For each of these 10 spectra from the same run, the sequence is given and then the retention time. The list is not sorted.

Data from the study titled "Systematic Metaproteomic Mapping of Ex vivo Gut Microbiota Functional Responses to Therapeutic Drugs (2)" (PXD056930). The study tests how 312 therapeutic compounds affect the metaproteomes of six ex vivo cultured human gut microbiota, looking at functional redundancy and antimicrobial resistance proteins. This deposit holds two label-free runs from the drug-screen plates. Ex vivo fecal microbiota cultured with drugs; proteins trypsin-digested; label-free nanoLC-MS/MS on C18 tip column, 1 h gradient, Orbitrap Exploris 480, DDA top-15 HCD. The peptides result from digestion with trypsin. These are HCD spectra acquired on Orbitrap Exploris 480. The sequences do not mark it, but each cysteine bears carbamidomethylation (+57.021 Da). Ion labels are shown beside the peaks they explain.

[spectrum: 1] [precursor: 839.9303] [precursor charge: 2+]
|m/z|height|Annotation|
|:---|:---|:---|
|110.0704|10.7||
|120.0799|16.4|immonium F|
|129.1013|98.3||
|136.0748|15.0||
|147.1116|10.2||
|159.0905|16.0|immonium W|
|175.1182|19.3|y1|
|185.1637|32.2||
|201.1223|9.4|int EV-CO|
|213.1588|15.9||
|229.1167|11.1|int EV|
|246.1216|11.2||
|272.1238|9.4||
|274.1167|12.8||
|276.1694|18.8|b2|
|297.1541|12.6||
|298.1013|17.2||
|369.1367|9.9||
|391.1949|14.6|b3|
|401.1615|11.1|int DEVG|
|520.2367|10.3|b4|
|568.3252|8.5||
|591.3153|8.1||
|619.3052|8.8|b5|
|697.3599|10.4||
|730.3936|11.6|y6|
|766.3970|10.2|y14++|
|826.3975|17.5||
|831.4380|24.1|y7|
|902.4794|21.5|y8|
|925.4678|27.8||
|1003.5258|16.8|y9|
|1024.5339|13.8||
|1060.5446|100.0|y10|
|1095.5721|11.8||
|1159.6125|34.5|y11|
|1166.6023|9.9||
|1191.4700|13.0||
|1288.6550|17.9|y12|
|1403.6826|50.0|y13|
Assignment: FKDEVGTATGALWQR
ID confidence: 0.99
RT: 32.3 min

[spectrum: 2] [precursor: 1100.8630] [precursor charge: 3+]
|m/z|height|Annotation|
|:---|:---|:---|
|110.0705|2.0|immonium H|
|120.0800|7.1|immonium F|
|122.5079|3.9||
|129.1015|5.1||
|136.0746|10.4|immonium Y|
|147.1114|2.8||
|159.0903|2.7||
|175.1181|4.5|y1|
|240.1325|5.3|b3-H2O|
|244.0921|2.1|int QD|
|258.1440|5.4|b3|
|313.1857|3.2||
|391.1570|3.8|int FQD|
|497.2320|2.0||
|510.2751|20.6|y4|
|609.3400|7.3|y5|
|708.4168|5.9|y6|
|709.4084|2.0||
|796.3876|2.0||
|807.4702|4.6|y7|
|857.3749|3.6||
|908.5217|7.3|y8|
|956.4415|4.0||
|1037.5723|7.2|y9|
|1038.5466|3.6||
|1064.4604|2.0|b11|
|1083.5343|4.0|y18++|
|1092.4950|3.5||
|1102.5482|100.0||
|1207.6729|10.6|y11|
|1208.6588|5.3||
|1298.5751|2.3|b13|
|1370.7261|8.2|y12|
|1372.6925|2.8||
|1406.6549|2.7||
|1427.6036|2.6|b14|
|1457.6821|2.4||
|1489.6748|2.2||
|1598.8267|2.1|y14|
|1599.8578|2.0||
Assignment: LSGMTGTADTEAYEFQDIYGLETVVVPTHR
ID confidence: 0.99
RT: 52.3 min

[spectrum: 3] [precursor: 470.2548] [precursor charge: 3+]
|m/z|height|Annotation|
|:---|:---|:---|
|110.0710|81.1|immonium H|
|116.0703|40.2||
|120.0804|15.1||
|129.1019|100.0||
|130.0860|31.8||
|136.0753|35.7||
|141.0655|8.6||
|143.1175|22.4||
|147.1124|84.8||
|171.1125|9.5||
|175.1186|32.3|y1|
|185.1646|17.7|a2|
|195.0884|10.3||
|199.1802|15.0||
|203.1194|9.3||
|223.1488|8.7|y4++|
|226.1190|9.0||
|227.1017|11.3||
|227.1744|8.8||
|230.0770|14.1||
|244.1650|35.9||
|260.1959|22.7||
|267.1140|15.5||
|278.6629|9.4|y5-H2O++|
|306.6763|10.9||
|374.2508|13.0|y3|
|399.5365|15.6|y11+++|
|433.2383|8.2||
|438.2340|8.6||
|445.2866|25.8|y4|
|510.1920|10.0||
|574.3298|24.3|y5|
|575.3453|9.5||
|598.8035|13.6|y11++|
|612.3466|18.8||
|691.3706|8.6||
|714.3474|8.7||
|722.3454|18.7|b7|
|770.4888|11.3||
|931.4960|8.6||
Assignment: LVHGEEGLEAAKR
ID confidence: 0.99
RT: 13.7 min

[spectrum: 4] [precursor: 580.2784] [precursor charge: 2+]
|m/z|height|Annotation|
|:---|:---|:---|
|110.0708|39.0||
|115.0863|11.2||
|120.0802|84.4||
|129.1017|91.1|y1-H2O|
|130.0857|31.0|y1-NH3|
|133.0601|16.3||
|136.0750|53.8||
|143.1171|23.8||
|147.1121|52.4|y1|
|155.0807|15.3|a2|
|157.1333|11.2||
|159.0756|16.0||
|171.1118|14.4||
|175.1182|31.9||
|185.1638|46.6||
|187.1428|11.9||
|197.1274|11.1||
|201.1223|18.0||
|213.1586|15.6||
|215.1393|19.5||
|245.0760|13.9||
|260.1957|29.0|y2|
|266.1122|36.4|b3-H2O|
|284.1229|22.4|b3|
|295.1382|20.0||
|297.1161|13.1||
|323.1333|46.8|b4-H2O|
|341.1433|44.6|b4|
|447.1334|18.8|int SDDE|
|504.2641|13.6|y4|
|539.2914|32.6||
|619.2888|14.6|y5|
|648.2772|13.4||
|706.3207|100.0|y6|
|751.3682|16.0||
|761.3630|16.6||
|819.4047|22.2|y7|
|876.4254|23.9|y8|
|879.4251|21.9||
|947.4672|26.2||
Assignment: [Gln->pyro-Glu]-QATGLSDDELK
ID confidence: 0.99
RT: 25.5 min

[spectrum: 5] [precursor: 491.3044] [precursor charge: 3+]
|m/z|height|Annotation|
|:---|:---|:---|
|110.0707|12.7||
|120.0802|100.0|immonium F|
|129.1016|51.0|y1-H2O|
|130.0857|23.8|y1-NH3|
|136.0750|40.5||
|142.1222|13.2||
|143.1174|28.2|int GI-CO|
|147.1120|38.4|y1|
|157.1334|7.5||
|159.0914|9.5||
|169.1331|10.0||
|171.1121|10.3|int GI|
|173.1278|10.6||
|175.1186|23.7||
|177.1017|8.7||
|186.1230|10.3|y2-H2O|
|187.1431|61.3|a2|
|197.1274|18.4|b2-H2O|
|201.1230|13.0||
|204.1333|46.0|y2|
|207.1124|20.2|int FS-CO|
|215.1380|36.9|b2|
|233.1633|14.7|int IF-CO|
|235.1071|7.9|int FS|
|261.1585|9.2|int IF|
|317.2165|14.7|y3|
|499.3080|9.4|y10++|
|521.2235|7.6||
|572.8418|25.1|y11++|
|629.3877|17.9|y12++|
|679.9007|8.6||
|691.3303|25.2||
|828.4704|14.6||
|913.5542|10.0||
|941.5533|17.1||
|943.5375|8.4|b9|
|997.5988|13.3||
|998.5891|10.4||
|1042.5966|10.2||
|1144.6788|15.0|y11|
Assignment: ITIFSARPGIVIGK
ID confidence: 0.99
RT: 38.9 min

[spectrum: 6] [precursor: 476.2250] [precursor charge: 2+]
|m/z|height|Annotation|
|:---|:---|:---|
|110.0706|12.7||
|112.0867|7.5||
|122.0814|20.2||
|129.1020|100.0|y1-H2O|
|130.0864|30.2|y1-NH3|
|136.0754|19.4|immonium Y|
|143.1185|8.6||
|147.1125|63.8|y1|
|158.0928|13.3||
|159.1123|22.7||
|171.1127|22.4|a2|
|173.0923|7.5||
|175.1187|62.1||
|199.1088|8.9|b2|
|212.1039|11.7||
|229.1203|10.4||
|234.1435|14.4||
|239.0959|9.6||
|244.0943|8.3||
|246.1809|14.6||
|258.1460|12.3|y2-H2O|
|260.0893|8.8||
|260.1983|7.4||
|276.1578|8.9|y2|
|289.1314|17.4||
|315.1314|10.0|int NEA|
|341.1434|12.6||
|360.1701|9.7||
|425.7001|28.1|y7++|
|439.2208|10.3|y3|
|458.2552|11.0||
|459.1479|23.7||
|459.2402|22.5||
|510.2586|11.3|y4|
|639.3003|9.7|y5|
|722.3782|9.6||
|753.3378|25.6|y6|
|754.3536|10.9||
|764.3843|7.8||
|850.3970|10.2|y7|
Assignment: TPNEAYEK
ID confidence: 0.99
RT: 8.4 min

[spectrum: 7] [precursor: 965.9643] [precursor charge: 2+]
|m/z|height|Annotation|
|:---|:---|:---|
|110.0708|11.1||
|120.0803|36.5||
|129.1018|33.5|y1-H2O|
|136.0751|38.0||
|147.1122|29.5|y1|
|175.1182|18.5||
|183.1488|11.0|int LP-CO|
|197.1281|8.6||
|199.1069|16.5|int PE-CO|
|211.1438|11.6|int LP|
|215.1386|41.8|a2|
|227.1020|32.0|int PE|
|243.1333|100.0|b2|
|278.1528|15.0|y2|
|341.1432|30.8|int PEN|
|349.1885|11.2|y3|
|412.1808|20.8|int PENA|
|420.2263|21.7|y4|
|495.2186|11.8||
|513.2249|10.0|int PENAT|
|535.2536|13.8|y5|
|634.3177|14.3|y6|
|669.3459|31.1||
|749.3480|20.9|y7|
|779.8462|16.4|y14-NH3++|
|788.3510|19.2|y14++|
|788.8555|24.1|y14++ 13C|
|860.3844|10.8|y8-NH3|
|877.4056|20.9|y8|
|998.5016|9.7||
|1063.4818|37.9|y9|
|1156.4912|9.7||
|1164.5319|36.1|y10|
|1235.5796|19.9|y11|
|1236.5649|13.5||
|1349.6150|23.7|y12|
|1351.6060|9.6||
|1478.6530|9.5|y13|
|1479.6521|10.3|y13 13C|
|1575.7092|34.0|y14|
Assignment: LELPENATWQDVDAAMK
ID confidence: 0.99
RT: 45.2 min

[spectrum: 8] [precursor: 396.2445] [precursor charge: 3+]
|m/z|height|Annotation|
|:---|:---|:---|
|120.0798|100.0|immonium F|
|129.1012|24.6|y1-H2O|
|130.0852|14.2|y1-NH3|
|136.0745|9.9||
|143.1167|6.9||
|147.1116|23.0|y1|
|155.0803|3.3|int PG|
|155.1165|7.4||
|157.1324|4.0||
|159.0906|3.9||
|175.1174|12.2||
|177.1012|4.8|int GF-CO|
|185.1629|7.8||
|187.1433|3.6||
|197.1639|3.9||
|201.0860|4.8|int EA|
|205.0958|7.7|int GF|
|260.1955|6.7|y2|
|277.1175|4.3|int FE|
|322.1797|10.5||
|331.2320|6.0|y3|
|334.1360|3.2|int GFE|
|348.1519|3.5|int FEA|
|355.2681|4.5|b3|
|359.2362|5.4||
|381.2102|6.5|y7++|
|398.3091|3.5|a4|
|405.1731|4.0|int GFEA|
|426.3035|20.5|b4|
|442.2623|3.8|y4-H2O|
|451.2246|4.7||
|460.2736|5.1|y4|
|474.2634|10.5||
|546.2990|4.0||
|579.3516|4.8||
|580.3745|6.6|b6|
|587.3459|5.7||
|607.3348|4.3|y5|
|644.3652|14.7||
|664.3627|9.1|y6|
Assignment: KLLAPGFEAIK
ID confidence: 0.99
RT: 31.4 min

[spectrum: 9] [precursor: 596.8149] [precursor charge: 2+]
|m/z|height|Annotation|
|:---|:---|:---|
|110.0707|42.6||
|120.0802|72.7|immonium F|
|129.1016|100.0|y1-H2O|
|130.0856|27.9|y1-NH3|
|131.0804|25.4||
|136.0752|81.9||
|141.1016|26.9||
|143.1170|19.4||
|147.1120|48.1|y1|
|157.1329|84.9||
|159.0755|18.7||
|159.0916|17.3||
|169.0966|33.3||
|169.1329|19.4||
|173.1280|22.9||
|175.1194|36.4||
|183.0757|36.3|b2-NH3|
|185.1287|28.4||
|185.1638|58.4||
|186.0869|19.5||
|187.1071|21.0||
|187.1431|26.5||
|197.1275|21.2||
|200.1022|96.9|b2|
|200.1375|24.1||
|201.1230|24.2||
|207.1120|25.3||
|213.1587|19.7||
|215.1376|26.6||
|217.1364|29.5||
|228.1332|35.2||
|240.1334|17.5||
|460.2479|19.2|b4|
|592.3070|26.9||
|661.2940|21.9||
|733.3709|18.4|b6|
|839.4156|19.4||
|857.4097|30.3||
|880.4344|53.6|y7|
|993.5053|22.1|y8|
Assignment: AQIFCIANQK
ID confidence: 0.90
RT: 28.5 min

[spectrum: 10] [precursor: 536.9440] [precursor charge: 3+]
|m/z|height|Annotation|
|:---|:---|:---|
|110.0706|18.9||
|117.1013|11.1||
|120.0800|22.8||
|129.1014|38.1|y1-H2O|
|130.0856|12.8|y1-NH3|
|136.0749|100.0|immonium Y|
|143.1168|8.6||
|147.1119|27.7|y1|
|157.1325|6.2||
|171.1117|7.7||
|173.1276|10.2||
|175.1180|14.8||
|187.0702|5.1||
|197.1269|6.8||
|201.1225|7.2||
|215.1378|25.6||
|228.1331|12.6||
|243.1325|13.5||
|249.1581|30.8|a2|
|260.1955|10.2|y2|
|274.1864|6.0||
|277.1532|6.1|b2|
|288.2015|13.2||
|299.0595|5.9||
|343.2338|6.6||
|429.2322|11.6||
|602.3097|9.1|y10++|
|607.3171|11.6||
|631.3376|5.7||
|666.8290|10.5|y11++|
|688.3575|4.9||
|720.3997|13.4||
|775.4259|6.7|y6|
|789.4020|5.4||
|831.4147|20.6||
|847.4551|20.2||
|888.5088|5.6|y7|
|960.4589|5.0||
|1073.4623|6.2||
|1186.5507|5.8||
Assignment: YLEGEEITREELK
ID confidence: 0.99
RT: 27.6 min